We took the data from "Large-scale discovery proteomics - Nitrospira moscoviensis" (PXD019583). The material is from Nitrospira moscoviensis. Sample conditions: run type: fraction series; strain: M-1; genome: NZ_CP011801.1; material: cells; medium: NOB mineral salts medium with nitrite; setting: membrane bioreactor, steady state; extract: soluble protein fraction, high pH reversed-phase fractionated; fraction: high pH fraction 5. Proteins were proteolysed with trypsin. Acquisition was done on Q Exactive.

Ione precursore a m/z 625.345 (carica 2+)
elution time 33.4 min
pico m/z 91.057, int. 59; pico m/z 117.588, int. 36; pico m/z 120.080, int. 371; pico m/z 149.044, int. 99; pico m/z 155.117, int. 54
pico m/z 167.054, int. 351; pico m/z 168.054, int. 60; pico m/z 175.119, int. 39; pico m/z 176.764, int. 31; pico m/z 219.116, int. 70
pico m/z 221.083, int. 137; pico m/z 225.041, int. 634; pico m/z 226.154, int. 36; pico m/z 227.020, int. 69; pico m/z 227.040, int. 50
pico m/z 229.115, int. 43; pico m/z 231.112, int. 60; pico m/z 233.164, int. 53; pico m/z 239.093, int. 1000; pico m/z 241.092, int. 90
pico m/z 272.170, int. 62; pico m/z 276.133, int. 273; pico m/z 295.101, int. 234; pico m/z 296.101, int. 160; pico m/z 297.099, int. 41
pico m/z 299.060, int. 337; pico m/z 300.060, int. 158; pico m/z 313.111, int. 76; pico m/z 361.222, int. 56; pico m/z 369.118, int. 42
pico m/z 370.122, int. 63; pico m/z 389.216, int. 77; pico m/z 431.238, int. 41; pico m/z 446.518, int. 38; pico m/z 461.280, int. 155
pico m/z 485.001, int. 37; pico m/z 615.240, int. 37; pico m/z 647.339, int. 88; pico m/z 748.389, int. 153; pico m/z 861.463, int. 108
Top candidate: GAFILTADGTRK
How sure: fairly confident, 90%
Alternatives: none close
Formula: C55H92N16O17 | Calculated monoisotopic mass: 1248.6826 Da | Explained intensity: 24% | From protein: Exo-alpha-sialidase (NITMOv2_0447, A0A0K2G7E8) | Protein positions: 13-24 | Protein's organism: Nitrospira moscoviensis | Neutral mass: 1248.675 Da | Stretches of unproven order: G1-F3, A7-D8, G9-K12
Peaks accounted for: 120.080 -> imm F, 276.133 -> b3+, 461.280 -> y4+, 748.389 -> y7+, 861.463 -> y8+, 647.339 -> y6+, 389.216 -> b4+, 361.222 -> a4+, 431.238 -> y8++